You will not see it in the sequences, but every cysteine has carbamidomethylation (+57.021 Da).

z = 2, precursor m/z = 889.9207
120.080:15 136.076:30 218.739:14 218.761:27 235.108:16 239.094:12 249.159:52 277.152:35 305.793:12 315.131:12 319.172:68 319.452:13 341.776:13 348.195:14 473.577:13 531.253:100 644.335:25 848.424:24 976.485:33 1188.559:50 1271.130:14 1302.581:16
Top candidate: IYAENPDQGFIPDSGR
P(correct): 99%
Elemental formula: C78H115N21O27 | Theoretical neutral mass: 1777.8271 Da | Precursor error: -0.2 ppm | Share of listed intensity explained: 78% | Bonds covered: 8 of 15 | Organism: Aspergillus fumigatus
Annotated peaks: y5 at 531.253, y3 at 319.172, a2 at 249.159, y11 at 1188.559, b2 at 277.152, y9 at 976.485, immonium Y at 136.076, y6 at 644.335, y8 at 848.424, internal YA at 235.108, immonium F at 120.080, b3 at 348.195, internal AEN at 315.131

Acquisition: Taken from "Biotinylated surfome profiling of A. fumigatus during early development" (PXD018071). Sample from Aspergillus fumigatus CEA10. The sample: strain: CEA10; extract: SDS buffer extract. The proteins had been digested by trypsin. Spectrometer: Q Exactive HF.